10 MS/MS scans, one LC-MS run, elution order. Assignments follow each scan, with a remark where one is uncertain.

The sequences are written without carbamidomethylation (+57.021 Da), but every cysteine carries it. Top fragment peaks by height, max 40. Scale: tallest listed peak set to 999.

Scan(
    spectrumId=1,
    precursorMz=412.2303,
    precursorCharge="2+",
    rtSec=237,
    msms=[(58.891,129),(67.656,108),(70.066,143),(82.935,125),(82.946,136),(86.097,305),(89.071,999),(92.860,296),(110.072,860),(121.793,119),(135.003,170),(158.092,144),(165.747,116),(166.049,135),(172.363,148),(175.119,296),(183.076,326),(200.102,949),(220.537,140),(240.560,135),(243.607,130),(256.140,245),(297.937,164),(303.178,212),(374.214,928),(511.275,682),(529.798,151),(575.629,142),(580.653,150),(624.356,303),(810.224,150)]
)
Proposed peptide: AQIHAGAR
Match confidence: 0.90
Bonds covered: 5 of 7; Observed mass: 822.446 Da
Marked peaks: 175.119 = y1; 303.178 = y3; 374.214 = y4; 511.275 = y5; 256.140 = y5^2; 624.356 = y6; 200.102 = b2; 158.092 = y1-17; 183.076 = b2-17; 86.097 = imm. L/I; 110.072 = imm. H

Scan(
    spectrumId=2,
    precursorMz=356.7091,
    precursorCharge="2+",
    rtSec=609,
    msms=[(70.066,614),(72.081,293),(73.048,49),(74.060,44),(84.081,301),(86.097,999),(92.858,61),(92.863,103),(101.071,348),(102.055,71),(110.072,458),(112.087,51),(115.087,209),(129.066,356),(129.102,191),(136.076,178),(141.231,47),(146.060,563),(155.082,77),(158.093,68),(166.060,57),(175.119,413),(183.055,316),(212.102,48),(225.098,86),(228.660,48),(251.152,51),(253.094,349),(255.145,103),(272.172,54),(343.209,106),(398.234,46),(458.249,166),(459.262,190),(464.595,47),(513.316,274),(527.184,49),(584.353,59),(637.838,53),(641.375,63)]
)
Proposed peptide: not identified
Observed mass: 711.404 Da

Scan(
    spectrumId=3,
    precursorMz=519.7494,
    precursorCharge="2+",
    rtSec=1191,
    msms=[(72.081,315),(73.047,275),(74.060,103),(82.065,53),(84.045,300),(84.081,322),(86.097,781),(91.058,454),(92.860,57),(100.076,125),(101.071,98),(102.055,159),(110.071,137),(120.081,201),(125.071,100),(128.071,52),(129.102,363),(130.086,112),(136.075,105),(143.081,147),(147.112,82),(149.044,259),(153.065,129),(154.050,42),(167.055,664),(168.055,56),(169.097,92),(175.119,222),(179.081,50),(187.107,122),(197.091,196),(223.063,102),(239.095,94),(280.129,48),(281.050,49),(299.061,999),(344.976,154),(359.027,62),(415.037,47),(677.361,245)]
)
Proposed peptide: no confident match
Observed mass: 1037.484 Da

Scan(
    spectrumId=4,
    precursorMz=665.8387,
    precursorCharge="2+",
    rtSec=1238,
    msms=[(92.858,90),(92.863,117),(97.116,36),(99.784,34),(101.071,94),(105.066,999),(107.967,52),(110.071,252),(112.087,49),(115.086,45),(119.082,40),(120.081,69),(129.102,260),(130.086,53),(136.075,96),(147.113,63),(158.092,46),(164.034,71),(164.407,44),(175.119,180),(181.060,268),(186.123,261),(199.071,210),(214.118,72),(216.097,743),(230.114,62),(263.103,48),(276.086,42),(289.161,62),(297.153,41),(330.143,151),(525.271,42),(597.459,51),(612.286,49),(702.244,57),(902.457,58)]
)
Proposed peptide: unknown
Observed mass: 1329.663 Da

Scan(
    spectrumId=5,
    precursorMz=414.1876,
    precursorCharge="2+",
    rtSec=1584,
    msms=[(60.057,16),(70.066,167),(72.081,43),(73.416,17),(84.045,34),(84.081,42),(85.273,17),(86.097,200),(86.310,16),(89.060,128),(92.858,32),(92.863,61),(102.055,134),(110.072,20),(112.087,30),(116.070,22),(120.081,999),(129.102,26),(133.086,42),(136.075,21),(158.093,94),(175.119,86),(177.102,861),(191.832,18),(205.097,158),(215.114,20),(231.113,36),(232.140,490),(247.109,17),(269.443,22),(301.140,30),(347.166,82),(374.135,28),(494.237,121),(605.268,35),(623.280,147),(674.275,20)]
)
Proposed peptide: GFEFDGR
Match confidence: 0.90
Bonds covered: 5 of 6; Observed mass: 826.361 Da
Marked peaks: 175.119 = y1; 232.140 = y2; 347.166 = y3; 494.237 = y4; 623.280 = y5; 205.097 = b2; 158.093 = y1-17; 215.114 = y2-17; 605.268 = y5-18; 177.102 = a2; 84.045 = imm. E-18; 102.055 = imm. E; 112.087 = imm. R-17; 120.081 = imm. F

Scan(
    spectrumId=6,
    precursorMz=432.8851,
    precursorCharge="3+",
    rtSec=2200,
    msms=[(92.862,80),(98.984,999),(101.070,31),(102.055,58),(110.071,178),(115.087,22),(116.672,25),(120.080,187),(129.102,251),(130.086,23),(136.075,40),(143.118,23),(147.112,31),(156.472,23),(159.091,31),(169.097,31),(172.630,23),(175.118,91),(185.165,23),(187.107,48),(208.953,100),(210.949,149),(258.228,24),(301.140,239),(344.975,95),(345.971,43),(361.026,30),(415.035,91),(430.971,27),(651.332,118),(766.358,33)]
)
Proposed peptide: unidentified
Observed mass: 1295.633 Da

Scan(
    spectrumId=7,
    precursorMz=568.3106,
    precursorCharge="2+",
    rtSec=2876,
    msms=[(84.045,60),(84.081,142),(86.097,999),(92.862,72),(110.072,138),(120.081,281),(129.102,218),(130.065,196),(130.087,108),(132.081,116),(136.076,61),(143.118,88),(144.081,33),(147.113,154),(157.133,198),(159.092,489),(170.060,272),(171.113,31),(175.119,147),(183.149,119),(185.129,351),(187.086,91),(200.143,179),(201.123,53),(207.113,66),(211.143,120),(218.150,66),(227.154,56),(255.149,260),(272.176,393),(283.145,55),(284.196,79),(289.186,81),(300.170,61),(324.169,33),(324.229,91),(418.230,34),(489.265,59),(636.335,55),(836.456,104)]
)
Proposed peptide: no confident match
Observed mass: 1134.607 Da

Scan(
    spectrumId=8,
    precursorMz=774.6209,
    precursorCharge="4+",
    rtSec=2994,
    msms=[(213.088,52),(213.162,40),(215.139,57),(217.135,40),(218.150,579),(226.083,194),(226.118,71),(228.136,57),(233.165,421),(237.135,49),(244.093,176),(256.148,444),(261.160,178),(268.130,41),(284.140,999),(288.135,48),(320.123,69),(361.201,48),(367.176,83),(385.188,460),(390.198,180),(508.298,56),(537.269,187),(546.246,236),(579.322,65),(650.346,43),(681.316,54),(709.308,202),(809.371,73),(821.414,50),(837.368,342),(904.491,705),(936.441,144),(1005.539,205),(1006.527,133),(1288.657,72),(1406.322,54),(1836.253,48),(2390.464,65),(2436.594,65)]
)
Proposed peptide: RGMGSGYAGVENELFFRPNTMMLFGDAK
Match confidence: 0.90
Bonds covered: 8 of 27; Observed mass: 3094.454 Da
Marked peaks: 218.150 = y2; 390.198 = y4; 537.269 = y5; 650.346 = y6; 546.246 = b6; 709.308 = b7; 837.368 = b9; 936.441 = b10; 681.316 = a7; 809.371 = a9; 228.136 = int(AGV); 244.093 = int(GDA); 320.123 = int(FGD)

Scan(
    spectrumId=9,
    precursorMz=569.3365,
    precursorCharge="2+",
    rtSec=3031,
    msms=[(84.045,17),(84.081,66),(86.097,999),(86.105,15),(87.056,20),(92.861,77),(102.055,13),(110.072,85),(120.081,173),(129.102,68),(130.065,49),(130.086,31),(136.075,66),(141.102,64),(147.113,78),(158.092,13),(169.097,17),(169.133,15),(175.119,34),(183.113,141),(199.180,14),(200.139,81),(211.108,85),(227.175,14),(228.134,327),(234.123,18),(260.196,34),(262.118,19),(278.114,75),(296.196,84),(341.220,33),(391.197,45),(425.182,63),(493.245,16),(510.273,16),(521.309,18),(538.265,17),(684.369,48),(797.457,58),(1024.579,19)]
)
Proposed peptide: not identified
Observed mass: 1136.658 Da

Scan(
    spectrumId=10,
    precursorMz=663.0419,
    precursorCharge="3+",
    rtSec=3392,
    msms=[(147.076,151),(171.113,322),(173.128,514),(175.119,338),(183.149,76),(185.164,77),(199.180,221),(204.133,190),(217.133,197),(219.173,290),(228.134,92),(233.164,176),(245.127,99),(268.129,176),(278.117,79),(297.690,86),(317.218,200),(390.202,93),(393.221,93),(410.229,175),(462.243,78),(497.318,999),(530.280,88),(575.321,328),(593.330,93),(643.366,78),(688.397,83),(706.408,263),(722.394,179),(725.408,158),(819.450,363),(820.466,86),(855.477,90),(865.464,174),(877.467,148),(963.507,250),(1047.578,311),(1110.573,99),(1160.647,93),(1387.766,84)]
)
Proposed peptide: RILNPMGTVDAIEFLLGK
Match confidence: 0.90
Bonds covered: 6 of 17; Observed mass: 1986.104 Da
Marked peaks: 204.133 = y2; 317.218 = y3; 706.408 = y6; 497.318 = b4; 297.690 = b5^2; 725.408 = b6; 688.397 = y6-18; 865.464 = b8-18; 390.202 = int(IEF)

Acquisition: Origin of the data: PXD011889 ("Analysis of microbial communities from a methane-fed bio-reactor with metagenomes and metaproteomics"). Microbial communities from a methane-fed bioreactor using selenate as the electron acceptor were studied to link community members to methane oxidation and selenate reduction. Metagenomes from biological replicates served as the protein database for metaproteomic detection of expressed proteins. Urea lysis with sonication, reduction/alkylation, two-step trypsin digestion, high-pH reverse-phase fractionation pooled into four fractions; nanoLC (EASY-nLC 1000) C18 gradient, NSI, Q Exactive Plus data-dependent MS/MS (top 20). The sample: organism: bioreactor microbial community (Methylocystis, Pseudoxanthomonas, Meiothermus); treatment: methane with selenate as electron acceptor. Protease for the digest: trypsin. Spectra from Q Exactive Plus, fragmentation method HCD.